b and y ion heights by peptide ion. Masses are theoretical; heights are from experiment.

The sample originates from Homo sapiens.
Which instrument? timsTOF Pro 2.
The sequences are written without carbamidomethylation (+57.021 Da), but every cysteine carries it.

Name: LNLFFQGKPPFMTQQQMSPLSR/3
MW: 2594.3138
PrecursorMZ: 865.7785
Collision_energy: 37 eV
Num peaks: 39
228.134 36 b(2)
262.151 76 y(2)
341.218 60 b(3)
472.288 60 y(4)
473.742 59 y(8)++
488.287 22 b(4)
537.772 47 y(9)++
559.320 23 y(5)
588.296 51 y(10)++
635.355 52 b(5)
645.356 59 b(11)++
653.816 12 y(11)++
690.360 35 y(6)
710.876 54 b(12)++
727.350 20 y(12)++
761.400 48 b(13)++
763.414 43 b(6)
775.876 35 y(13)++
818.419 78 y(7)
820.435 30 b(7)
824.403 32 y(14)++
888.450 24 y(15)++
889.458 5 b(15)++
916.961 89 y(16)++
946.477 100 y(8)
948.530 58 b(8)
953.488 43 b(16)++
980.990 52 y(17)++
1019.008 53 b(17)++
1054.524 55 y(18)++
1074.536 26 y(9)
1128.059 70 y(19)++
1175.584 23 y(10)
1184.601 38 y(20)++
1289.704 21 b(11)
1420.745 17 b(12)
1453.693 58 y(12)
1647.798 16 y(14)
1649.851 20 b(14)

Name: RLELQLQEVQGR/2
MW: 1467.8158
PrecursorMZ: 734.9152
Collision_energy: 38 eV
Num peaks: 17
360.199 100 y(3)
399.235 67 b(3)
459.267 97 y(4)
512.319 61 b(4)
588.310 57 y(5)
640.378 78 b(5)
716.369 56 y(6)
753.462 47 b(6)
829.453 65 y(7)
881.520 53 b(7)
957.511 33 y(8)
1010.563 38 b(8)
1070.595 43 y(9)
1109.631 27 b(9)
1199.638 51 y(10)
1294.711 29 b(11)
1312.722 17 y(11)

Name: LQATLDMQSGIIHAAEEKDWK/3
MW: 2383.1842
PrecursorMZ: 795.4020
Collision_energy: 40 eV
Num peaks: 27
242.150 12 b(2)
313.187 42 b(3)
333.192 62 y(2)
414.235 27 b(4)
448.219 23 y(3)
527.319 25 b(5)
557.270 46 y(9)++
576.314 24 y(4)
642.346 22 b(6)
670.354 29 y(11)++
698.865 62 y(12)++
704.866 33 b(13)++
705.357 33 y(5)
742.381 27 y(13)++
806.410 13 y(14)++
834.399 28 y(6)
871.930 37 y(15)++
905.436 26 y(7)
929.444 66 y(16)++
976.473 40 y(8)
985.986 31 y(17)++
988.477 19 b(9)
1036.510 100 y(18)++
1072.028 60 y(19)++
1113.532 26 y(9)
1136.057 31 y(20)++
1226.616 13 y(10)

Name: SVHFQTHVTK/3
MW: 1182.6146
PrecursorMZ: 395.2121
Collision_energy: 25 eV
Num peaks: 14
242.648 55 y(4)++
324.167 19 b(3)
347.229 47 y(3)
419.204 100 b(7)++
468.738 28 b(8)++
471.235 46 b(4)
484.288 56 y(4)
499.264 48 y(8)++
585.336 33 y(5)
599.294 52 b(5)
700.341 33 b(6)
713.394 30 y(6)
837.400 39 b(7)
860.462 38 y(7)

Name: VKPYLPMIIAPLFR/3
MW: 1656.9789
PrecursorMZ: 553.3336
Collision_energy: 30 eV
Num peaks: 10
358.726 100 y(6)++
532.324 73 y(4)
603.361 59 y(5)
716.445 60 y(6)
779.963 59 y(13)++
829.464 48 b(7)
829.529 81 y(7)
942.548 39 b(8)
960.570 42 y(8)
1057.623 25 y(9)

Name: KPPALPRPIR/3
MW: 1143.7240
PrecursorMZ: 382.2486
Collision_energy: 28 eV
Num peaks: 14
288.203 66 y(2)
319.708 33 y(5)++
376.250 84 y(6)++
385.256 57 y(3)
394.245 65 b(4)
411.769 40 y(7)++
460.295 92 y(8)++
508.822 100 y(9)++
541.357 50 y(4)
604.382 51 b(6)
638.410 58 y(5)
751.494 35 y(6)
822.531 33 y(7)
919.584 21 y(8)

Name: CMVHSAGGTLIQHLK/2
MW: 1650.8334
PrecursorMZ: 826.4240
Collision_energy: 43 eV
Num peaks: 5
528.206 59 b(4)
751.482 100 y(6)
901.365 14 b(9)
966.573 89 y(9)
1255.592 97 b(12)

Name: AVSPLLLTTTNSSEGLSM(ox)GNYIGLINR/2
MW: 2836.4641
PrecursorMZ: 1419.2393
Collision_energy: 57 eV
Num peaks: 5
402.246 99 y(3)
572.352 52 y(5)
581.366 100 b(6)
694.450 63 b(7)
962.542 60 y(8)

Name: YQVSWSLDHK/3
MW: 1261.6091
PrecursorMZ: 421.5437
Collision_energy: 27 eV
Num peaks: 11
284.172 35 y(2)
292.129 38 b(2)
391.198 45 b(3)
399.199 32 y(3)
436.717 56 y(7)++
478.230 36 b(4)
512.283 34 y(4)
599.315 100 y(5)
785.394 40 y(6)
872.426 46 y(7)
971.495 23 y(8)

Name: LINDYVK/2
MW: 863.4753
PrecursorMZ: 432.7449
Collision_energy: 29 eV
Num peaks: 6
246.181 34 y(2)
409.245 23 y(3)
456.245 33 b(4)
524.271 53 y(4)
638.314 80 y(5)
751.398 100 y(6)